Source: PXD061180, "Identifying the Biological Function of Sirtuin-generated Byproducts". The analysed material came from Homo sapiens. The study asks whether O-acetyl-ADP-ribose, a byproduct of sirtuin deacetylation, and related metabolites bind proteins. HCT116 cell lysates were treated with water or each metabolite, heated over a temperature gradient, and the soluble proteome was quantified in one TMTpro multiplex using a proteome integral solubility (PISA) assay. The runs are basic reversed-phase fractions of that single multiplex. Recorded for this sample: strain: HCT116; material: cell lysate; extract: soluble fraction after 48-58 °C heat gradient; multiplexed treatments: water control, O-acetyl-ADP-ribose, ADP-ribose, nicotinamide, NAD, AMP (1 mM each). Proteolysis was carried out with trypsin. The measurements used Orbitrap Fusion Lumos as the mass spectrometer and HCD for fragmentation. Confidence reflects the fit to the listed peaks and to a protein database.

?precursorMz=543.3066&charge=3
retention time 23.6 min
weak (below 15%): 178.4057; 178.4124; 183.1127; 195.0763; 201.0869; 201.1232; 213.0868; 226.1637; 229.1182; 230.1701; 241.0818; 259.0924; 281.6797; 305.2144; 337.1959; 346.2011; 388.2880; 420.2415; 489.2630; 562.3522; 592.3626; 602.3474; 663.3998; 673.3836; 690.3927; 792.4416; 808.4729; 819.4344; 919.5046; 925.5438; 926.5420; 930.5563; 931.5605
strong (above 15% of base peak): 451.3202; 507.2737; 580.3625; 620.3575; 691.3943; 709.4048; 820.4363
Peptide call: (+304.21)-DSLAEVEEK(+304.21) (99%)
Intensity explained: 92% | Cleavages seen: 8 of 8 | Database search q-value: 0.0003 | Protein's organism: Homo sapiens | Precursor neutral mass: 1626.898 Da
Explained peaks:
451.3202,y(1) +K(+304.21)
226.1637,y(1)^2
580.3625,y(2) +E
709.4048,y(3) +E
808.4729,y(4) +V
420.2415,b(1) +(+304.21)-D
507.2737,b(2) +S
620.3575,b(3) +L
691.3943,b(4) +A
820.4363,b(5) +E
919.5046,b(6) +V
562.3522,y(2)-18
281.6797,y(2)-18^2
346.2011,y(3)-18^2
489.2630,b(2)-18
602.3474,b(3)-18
673.3836,b(4)-18
592.3626,a(3)
663.3998,a(4)
792.4416,a(5)
183.1127,internal SL-18
201.0869,internal AE
201.1232,internal SL
229.1182,internal EV
241.0818,internal EE-18
259.0924,internal EE
305.2144,intact tag